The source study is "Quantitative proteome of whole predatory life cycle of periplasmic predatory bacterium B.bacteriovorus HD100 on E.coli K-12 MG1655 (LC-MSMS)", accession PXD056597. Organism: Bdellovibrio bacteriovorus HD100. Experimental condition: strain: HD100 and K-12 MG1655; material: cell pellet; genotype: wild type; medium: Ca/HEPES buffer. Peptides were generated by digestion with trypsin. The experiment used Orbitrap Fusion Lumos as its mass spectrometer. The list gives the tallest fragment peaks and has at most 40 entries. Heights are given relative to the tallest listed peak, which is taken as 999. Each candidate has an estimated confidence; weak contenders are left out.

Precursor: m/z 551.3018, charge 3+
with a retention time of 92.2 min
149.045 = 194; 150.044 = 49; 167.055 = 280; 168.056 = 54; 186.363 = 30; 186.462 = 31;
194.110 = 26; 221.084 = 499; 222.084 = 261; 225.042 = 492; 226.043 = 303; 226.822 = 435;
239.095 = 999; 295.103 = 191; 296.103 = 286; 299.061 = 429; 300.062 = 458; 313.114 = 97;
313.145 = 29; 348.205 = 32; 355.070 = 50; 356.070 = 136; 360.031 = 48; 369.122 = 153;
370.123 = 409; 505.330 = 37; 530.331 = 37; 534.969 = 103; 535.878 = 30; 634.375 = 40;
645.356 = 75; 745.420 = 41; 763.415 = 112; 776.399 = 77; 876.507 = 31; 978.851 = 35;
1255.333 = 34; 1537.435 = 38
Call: (tmtpro)-LSEEIMDLLER
Conf.: 0.90
Formula: C65[13C]7H123N15[15N]2O24S
Matched intensity: 6%
Cleavages seen: 6 of 10
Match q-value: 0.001
From protein: Cell division ATP-binding protein FtsE (ftsE, Q6MRC3)
Position in protein: 172-182
Species: Bdellovibrio bacteriovorus
Order not fixed by the main ion series: L1-S2, L8-R11
Labelled peaks:
- y4, 530.331
- y5, 645.356
- y6, 776.399
- b2, 505.330
- b3, 634.375
- b4, 763.415
- b5, 876.507